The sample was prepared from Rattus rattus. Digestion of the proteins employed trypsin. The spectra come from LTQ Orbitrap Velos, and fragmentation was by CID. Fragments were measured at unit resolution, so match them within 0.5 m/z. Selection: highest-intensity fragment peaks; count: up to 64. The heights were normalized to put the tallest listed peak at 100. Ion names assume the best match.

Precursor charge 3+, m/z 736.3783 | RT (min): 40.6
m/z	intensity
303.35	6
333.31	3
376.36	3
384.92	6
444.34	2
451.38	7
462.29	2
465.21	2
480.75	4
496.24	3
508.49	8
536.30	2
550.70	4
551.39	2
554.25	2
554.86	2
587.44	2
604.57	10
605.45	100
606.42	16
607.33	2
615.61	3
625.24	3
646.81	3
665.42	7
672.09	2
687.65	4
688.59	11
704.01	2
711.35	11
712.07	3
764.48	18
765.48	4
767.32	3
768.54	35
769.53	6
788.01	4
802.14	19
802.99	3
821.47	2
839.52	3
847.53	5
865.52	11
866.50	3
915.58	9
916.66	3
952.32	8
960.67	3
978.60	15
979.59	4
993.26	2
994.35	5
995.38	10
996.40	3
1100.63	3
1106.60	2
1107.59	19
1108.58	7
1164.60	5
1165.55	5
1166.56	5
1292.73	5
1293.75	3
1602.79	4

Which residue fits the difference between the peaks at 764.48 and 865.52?
For a gap of 101.04, the match is threonine (T), with residue mass 101.05.

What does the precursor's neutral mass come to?
From (m/z − 1.00728) × 3 we get 2206.113 Da.

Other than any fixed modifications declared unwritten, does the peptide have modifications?
Modified: yes (an iTRAQ 8-plex tag on the N-terminus, carbamidomethylation on C1, oxidation on M10 and an iTRAQ 8-plex tag on K14).

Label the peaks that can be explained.
605.45,y3
768.54,y4
802.14,b11^2
1107.59,b7
764.48,b4
606.42,y3 13C
978.60,b6
711.35,b10-H2O^2
865.52,b5
915.58,y5
508.49,y2
451.38,y1
665.42,b3
1108.58,b7 13C
769.53,y4 13C
303.35,y3^2
384.92,y4^2
1292.73,b9
1164.60,b8
847.53,b5-H2O
765.48,b4 13C
979.59,b6 13C
1602.79,b11
1100.63,y7
960.67,b6-H2O
916.66,y5 13C
866.50,b5 13C
1293.75,b9 13C
615.61,y8^2
672.09,y9^2
465.21,b1
536.30,b2
587.44,y3-H2O

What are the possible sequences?
(itraq8)-C(cam)AEVTLEGQM(ox)YPGK(itraq8) - 99%

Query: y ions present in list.
y1, y2, y3, y4, y5, y7, y8 and y9.

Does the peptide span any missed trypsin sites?
The peptide contains none.